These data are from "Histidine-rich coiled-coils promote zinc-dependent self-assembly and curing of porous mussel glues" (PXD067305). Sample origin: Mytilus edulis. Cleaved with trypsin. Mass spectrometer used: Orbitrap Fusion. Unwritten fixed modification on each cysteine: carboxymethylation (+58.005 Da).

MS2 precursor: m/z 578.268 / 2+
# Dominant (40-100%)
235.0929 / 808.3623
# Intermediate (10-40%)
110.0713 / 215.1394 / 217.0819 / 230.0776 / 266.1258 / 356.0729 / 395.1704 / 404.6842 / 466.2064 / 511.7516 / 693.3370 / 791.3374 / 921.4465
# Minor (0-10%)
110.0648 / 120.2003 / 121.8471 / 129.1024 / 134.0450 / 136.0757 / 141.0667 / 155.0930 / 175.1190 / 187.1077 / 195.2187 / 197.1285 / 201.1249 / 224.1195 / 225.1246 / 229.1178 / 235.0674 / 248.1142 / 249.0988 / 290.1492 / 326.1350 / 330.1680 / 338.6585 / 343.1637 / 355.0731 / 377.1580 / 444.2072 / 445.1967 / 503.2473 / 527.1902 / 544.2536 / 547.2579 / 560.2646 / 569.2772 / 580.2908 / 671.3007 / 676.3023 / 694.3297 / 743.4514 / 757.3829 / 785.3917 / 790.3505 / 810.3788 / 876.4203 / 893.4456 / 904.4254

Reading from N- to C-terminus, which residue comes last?
Residue: aspartate (D).

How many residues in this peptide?
10 residues long.

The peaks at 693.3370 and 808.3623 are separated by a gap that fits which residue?
The spacing comes out at 115.0253. That corresponds to aspartate (D), residue mass 115.0269.

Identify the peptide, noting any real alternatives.
1. HQEALNDLTD [0.99]

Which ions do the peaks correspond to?
Imm-H (110.07); y1 (134.05); internal-LT-18 (197.13); internal-DL-28 (201.12); internal-LT (215.14); y2-18 (217.08); internal-DL (229.12); internal-ND (230.08); y2 (235.09); b2-18 (248.11); b2-17 (249.10); b2 (266.13); b5(2+) (290.15); y3-18 (330.17); b6-17(2+) (338.66); internal-LND (343.16); b3-18 (377.16); b3 (395.17); b7(2+) (404.68); internal-NDLT (444.21); y4-18 (445.20); b4 (466.21); b9(2+) (511.75); b6-17 (676.30); b6 (693.34); b7-18 (790.35); b7-17 (791.34); b7 (808.36); a8 (893.45); b8-17 (904.43); b8 (921.45)

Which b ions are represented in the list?
b2, b3, b4, b5, b6, b7, b8 and b9.

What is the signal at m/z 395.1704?
You are looking at b3 at m/z 395.1704, which corresponds to the first 3 residues (HQE), charge 1+.